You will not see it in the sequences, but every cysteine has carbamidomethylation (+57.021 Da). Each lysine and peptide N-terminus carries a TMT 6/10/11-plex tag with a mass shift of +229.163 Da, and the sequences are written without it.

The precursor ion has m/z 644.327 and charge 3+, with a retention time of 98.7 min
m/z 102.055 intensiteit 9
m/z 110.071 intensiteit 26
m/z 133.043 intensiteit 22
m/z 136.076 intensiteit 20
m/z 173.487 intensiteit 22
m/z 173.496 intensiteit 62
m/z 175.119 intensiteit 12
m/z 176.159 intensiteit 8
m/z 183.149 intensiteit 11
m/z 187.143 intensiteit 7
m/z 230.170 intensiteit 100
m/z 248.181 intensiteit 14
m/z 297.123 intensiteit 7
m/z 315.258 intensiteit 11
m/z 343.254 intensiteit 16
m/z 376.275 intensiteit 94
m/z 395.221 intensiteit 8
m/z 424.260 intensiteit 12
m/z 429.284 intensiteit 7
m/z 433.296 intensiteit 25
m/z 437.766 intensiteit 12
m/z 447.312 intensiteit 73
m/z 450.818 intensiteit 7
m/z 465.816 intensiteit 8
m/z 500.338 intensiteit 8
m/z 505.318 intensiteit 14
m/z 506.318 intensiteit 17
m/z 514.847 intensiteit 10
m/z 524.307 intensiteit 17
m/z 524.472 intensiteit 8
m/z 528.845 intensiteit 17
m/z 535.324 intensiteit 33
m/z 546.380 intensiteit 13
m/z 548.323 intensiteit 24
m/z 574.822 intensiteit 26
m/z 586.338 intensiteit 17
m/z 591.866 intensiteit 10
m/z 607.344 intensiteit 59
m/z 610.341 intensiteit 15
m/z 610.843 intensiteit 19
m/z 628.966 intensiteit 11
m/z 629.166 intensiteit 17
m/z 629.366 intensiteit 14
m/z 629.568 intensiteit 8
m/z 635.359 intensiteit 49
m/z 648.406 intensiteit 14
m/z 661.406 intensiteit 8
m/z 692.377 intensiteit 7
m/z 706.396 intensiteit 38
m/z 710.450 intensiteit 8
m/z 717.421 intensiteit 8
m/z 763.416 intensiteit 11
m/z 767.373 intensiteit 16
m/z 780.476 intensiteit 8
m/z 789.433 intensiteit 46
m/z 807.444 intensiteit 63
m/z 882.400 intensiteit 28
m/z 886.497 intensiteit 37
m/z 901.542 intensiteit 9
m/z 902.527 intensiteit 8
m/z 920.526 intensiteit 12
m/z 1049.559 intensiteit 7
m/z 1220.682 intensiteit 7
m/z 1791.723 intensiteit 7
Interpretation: IYEATLEDCCAK
ID confidence: 50%
Also possible: LYEATLEDCCAK (confidence 50%)
What each peak is for the leading candidate: 102.055 immonium E; 133.043 immonium C(cam); 136.076 immonium Y; 230.170 intact tag; 315.258 a1; 343.254 b1; 376.275 y1; 447.312 y2; 506.318 b2; 607.344 y3; 635.359 b3; 706.396 b4; 767.373 y4; 789.433 b5-H2O; 807.444 b5; 882.400 y5; 920.526 b6

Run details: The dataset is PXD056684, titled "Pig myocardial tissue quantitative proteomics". The biological material was derived from Sus scrofa domesticus. Myocardial proteins were digested with trypsin on 30K filters and labelled with TMT10plex. Peptides were separated on a 50 cm C18 nano-column with a 300 min gradient and analysed on an Orbitrap Fusion by DDA with HCD fragmentation. Sample conditions: strain: Large White; material: myocardial tissue. The peptides come from proteins digested with trypsin. Spectra from Orbitrap Fusion, fragmentation method HCD.